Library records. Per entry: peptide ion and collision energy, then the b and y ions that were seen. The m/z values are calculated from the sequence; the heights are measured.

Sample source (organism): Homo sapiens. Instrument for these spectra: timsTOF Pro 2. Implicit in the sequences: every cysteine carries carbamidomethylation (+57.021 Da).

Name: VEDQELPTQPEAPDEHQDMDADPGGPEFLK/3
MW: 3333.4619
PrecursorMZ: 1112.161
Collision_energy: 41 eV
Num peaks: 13
601.246 6 b5
696.311 76 y13^2
714.330 35 b6
811.383 66 b7
844.456 62 y8
912.431 85 b8
1030.520 50 y10
1040.490 100 b9
1145.547 48 y11
1147.997 78 y21^2
1266.585 41 b11
1311.077 35 y24^2
1367.619 32 y25^2

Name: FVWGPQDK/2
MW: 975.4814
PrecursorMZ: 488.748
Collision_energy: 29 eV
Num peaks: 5
390.198 55 y3
487.251 100 y4
490.245 49 b4
544.273 85 y5
730.352 79 y6

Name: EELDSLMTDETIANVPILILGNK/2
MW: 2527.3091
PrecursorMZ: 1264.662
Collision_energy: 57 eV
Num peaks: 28
259.092 26 b2
261.156 24 y2
318.177 84 y3
372.177 31 b3
431.261 69 y4
487.203 34 b4
544.345 38 y5
574.235 28 b5
657.429 27 y6
687.320 14 b6
770.513 18 y7
818.360 60 b7
867.566 100 y8
919.408 18 b8
966.635 23 y9
1034.435 18 b9
1080.678 17 y10
1151.715 33 y11
1163.477 15 b10
1264.525 8 b11
1264.799 14 y12
1365.846 21 y13
1377.609 2 b12
1448.646 12 b13
1494.889 14 y14
1562.689 11 b14
1609.916 3 y15
1661.757 6 b15

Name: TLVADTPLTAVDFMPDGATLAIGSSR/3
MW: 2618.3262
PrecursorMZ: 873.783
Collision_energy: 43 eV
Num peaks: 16
314.207 53 b3
349.183 70 y3
406.204 71 y4
519.289 26 y5
572.801 100 y12^2
590.326 65 y6
601.319 51 b6
703.410 43 y7
804.457 58 y8
875.495 47 y9
912.504 32 b9
932.516 77 y10
983.541 50 b10
1047.543 38 y11
1144.596 65 y12
1197.636 52 b12

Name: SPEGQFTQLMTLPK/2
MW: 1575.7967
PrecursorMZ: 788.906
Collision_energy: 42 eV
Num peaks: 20
244.166 77 y2
314.135 94 b3
357.250 100 y3
371.156 75 b4
458.297 81 y4
499.215 43 b5
589.338 99 y5
646.283 63 b6
702.422 93 y6
747.331 70 b7
830.480 36 y7
875.389 57 b8
931.528 48 y8
988.473 5 b9
1078.597 34 y9
1119.514 57 b10
1206.655 69 y10
1220.562 39 b11
1263.677 25 y11
1392.719 49 y12

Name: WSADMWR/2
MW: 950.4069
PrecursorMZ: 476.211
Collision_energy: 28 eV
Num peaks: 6
274.119 32 b2
361.198 39 y2
492.239 31 y3
607.266 26 y4
678.303 57 y5
765.335 100 y6

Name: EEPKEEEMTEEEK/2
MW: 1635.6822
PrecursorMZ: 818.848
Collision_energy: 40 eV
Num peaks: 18
259.092 47 b2
405.198 80 y3
484.240 62 b4
534.241 75 y4
613.283 83 b5
635.288 100 y5
742.325 53 b6
766.329 58 y6
871.368 33 b7
895.371 58 y7
1002.408 18 b8
1024.414 60 y8
1103.456 37 b9
1153.457 83 y9
1232.499 60 b10
1281.552 40 y10
1378.604 27 y11
1490.584 43 b12

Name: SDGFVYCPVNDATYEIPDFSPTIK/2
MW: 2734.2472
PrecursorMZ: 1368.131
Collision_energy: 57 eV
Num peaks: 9
458.297 44 y4
506.225 58 b5
545.329 66 y5
807.425 100 y7
829.319 28 b7
904.477 44 y8
1017.562 87 y9
1025.440 36 b9
1146.604 55 y10

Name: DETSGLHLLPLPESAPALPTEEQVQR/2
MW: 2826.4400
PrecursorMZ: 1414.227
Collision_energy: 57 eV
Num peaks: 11
303.178 67 y2
603.262 41 b6
659.347 44 y5
740.321 72 b7
853.405 41 b8
966.489 100 b9
986.490 29 y8
1099.574 23 y9
1176.626 27 b11
1267.664 29 y11
1651.829 56 y15

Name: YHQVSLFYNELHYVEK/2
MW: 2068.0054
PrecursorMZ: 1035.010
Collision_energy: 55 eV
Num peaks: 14
276.155 36 y2
301.130 100 b2
429.188 29 b3
528.257 20 b4
538.287 42 y4
615.289 30 b5
675.346 18 y5
728.373 21 b6
788.430 18 y6
875.441 21 b7
1031.516 31 y8
1194.579 24 y9
1541.763 25 y12
1640.832 18 y13

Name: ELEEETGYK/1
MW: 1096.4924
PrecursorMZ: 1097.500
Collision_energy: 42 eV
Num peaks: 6
468.245 66 y4
501.219 100 b4
597.288 24 y5
630.262 75 b5
731.309 65 b6
788.331 91 b7

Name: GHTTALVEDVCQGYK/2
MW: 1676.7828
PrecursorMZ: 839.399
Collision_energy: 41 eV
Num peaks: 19
195.088 42 b2
296.135 68 b3
367.198 26 y3
397.183 80 b4
468.220 59 b5
495.256 44 y4
581.304 28 b6
655.287 36 y5
680.373 42 b7
754.355 55 y6
809.415 100 b8
869.382 10 y7
998.425 51 y8
1023.511 41 b10
1097.493 22 y9
1210.577 59 y10
1368.621 32 b13
1382.662 4 y12
1483.710 35 y13

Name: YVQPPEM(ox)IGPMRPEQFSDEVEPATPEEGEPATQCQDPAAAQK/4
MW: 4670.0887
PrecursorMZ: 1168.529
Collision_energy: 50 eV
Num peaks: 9
391.198 59 b3
585.336 36 y6
693.328 100 y13^2
714.346 73 b6
963.929 85 y18^2
1116.510 45 y10
1238.562 34 b21^2
1373.130 50 b24^2
1385.648 34 y13